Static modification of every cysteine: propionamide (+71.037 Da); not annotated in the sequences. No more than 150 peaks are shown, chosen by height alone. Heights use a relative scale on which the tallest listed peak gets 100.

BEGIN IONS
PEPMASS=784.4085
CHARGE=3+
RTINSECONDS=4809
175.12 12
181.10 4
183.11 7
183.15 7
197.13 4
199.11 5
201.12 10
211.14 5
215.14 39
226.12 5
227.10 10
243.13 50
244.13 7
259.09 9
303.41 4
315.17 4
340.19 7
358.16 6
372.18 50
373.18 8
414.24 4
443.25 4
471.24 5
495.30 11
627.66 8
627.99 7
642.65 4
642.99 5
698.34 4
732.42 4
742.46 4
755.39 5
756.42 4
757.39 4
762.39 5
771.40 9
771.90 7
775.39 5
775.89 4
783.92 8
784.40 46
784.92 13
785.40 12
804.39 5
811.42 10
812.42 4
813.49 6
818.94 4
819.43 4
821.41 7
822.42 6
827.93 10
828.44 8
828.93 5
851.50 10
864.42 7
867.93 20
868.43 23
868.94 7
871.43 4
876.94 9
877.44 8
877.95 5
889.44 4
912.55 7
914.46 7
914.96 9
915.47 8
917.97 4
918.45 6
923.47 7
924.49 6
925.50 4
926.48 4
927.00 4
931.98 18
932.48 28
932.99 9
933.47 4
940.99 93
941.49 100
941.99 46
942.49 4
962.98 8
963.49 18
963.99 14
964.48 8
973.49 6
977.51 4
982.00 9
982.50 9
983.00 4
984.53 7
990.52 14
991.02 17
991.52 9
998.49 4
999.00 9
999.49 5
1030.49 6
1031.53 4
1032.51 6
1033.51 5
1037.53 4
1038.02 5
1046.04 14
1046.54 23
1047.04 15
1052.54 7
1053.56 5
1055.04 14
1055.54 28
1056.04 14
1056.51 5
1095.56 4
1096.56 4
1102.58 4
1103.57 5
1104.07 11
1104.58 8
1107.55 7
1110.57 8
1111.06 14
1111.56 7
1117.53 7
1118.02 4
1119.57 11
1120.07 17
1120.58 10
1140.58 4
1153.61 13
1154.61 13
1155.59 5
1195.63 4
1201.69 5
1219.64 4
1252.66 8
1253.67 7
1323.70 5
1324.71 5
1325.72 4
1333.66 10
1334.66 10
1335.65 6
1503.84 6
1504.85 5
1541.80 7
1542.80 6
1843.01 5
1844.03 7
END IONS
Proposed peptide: IEEVPELPLVVEDKVEGYKK + a calcium ion in place of two protons (+37.947 Da) (site open), probability 0.40; other, probability 0.60
Observed mass: 2350.204 Da
Explained peaks:
ion	m/z
y4	495.30
y7	851.50
y13	1541.80
y13 2+	771.40
y14 2+	827.93
y16 2+	940.99
y17 2+	990.52
y18 2+	1055.04
y19 2+	1119.57
b2	243.13
b3	372.18
b4	471.24
y13-H2O 2+	762.39
y14-H2O 2+	818.94
y14-NH3 2+	819.43
y16-H2O 2+	931.98
y16-NH3 2+	932.48
y17-NH3 2+	982.00
y18-H2O 2+	1046.04
y18-NH3 2+	1046.54
y19-H2O 2+	1110.57
y19-NH3 2+	1111.06
b18-NH3 2+	1030.49
a2	215.14
a4	443.25
precursor 3+	784.40
internal-LP-CO	183.15
internal-VP	197.13
internal-PE-CO	199.11
internal-LP	211.14
internal-PE	227.10
internal-EE	259.09
internal-PEL	340.19
internal-EEV	358.16
internal-KVEG	414.24
b3 13C	373.18
y14 2+ 13C	828.44
y16-NH3 2+ 13C	932.99
y16 2+ 13C	941.49
y16 2+ 13C2	941.99
y16 2+ 13C3	942.49
y17-NH3 2+ 13C	982.50
y17-NH3 2+ 13C2	983.00
y17 2+ 13C	991.02
y17 2+ 13C2	991.52
y18-NH3 2+ 13C	1047.04
y18 2+ 13C	1055.54
y18 2+ 13C2	1056.04
y19-NH3 2+ 13C	1111.56
y19 2+ 13C	1120.07
y19 2+ 13C2	1120.58
y13 13C	1542.80

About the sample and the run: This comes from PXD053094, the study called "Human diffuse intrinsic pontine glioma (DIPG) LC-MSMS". The sample originates from Homo sapiens. Sample conditions: material: anti-Flag immunoprecipitate from whole-cell lysate; extract: Flag affinity pull-down, SDS-PAGE gel bands. Proteins were digested with trypsin. Fragmentation was carried out by HCD, with Q Exactive HF as the instrument.